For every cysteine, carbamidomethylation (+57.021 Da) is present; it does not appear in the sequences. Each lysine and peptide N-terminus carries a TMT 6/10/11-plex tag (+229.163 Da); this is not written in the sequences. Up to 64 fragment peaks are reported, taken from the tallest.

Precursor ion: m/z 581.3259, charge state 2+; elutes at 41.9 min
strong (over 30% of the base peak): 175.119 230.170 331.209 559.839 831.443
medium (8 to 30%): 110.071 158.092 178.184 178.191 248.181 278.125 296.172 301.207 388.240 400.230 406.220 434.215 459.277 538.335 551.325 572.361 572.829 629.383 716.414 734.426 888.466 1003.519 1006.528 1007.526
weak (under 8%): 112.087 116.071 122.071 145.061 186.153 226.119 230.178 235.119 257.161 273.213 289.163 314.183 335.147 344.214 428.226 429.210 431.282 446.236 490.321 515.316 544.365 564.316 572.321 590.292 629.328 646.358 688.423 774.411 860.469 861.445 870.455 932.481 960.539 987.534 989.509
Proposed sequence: ASALGSDGVR
Probability: 0.99
Modified residues: only the fixed ones
Chemical formula: C45[13C]4H85N14[15N]O17
Mass error: +1.7 ppm
Intensity explained: 54%
Neutral mass: 1160.637 Da
Stretches of unproven order: none
Fragment matches: 112.087: immonium R-NH3 | 145.061: int GS | 158.092: y1-NH3 | 175.119: y1 | 230.170: intact tag | 257.161: y2-NH3 | 273.213: a1 | 301.207: b1 | 314.183: y3-NH3 | 331.209: y3 | 388.240: b2 | 428.226: y4-H2O | 429.210: y4-NH3 | 431.282: a3 | 446.236: y4 | 459.277: b3 | 544.365: a4 | 572.321: precursor-H2O 2+ | 572.361: b4 | 590.292: y6 | 629.383: b5 | 688.423: a6 | 716.414: b6 | 774.411: y8 | 831.443: b7 | 860.469: a8 | 861.445: y9 | 870.455: b8-H2O | 888.466: b8 | 987.534: b9

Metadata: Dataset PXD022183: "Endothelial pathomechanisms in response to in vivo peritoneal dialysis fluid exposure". The biological material was derived from Homo sapiens. Micro-dissected arteriolar rings lysed in urea/thiourea/CHAPS buffer, FASP tryptic digestion, TMT 10-plex labelling, pooled, high-pH reverse-phase offline fractionation, low-pH nano-LC-MS/MS with data-dependent top-15 HCD on Orbitrap. The digest was prepared with trypsin. MS/MS on Q Exactive, fragmentation by HCD.